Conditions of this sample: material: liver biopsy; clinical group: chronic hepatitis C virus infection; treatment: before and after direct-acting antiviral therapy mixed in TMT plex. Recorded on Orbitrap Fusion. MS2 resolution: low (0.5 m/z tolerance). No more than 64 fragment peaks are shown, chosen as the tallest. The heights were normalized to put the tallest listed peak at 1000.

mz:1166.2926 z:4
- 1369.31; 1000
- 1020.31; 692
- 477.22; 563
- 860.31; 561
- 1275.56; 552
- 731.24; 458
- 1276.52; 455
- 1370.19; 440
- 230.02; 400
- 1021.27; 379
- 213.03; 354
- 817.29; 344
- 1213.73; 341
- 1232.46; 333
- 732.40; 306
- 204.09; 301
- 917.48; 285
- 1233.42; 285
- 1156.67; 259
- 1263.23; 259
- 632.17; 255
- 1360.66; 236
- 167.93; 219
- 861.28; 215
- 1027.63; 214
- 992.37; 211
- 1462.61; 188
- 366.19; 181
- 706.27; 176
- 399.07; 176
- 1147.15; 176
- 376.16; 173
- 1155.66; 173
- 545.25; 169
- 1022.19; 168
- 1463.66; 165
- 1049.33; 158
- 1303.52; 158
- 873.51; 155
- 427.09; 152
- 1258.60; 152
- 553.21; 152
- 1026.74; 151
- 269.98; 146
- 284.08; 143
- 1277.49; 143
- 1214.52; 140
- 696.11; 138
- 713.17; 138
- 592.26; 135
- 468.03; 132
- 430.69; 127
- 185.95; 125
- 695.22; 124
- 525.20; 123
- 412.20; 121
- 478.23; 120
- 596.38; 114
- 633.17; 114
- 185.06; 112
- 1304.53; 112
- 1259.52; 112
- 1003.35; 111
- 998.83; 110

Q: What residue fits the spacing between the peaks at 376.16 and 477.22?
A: They sit 101.06 apart, and that matches threonine (T) (residue mass 101.05).

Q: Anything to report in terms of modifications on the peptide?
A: Yes, the peptide carries a TMT 6/10/11-plex tag on the N-terminus, carbamidomethylation on C7, phosphorylation on S12, a TMT 6/10/11-plex tag on K26 and a TMT 6/10/11-plex tag on K35.

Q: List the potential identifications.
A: (+229.16)-DAESVEC(+57.02)PDADS(+79.97)LNIPDVDEEGYSIK(+229.16)PETNQNDTK(+229.16)
Match confidence: very likely, 95%
Other possibilities: n/a

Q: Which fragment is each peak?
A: y1 at 376.16 | y2 at 477.22 | y2 iso1 at 478.23 | y7^2 at 525.20 | b3 at 545.25 | y3 at 592.26 | b4 at 632.17 | b4 iso1 at 633.17 | y4 at 706.27 | b5-H2O at 713.17 | b5 at 731.24 | y5-NH3 or y10^2 at 817.29 | b6 at 860.31 | b6 iso1 at 861.28 | y11^2 at 873.51 | a7 at 992.37 | b7 at 1020.31 | b7 iso1 at 1021.27 | y7 at 1049.33 | y17^2 at 1213.73 | b9 at 1232.46 | b9 iso1 at 1233.42 | y9-NH3 at 1258.60 | y9-NH3 iso1 at 1259.52 | y18^2 at 1263.23 | y9 at 1275.56 | y9 iso1 at 1276.52 | b10 at 1303.52 | b10 iso1 at 1304.53 | y20^2 at 1369.31